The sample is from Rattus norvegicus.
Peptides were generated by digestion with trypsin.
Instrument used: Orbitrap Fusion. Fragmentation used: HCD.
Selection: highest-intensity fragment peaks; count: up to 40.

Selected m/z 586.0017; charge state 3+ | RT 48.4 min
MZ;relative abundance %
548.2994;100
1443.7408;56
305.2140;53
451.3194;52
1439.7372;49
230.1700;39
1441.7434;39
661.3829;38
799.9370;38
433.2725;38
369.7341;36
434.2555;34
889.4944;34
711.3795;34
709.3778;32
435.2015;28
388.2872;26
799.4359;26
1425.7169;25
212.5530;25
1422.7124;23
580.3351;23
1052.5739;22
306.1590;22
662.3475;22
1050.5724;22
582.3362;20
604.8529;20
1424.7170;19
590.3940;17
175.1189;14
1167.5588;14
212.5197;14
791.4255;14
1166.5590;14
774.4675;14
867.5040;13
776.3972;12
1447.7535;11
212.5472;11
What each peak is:
451.3194  y1
369.7341  y3 2+
867.5040  y4
434.2555  y4 2+
604.8529  y7 2+
433.2725  b1
548.2994  b2
661.3829  b3
774.4675  b4
889.4944  b5
590.3940  y2-NH3
305.2140  tag ion
Best candidate: [TMTpro]-QDILDEMRK[TMTpro] - 99%
PTMs: a TMTpro tag on the N-terminus and a TMTpro tag on K9
Elemental formula: C63[13C]14H132N16[15N]4O23S
Matched intensity: 39%
Bond coverage: 7 of 8
Protein match: ENAH, actin regulator (Enah, A0A8I6GMP8)
Protein positions: 776-784
Neutral mass: 1754.983 Da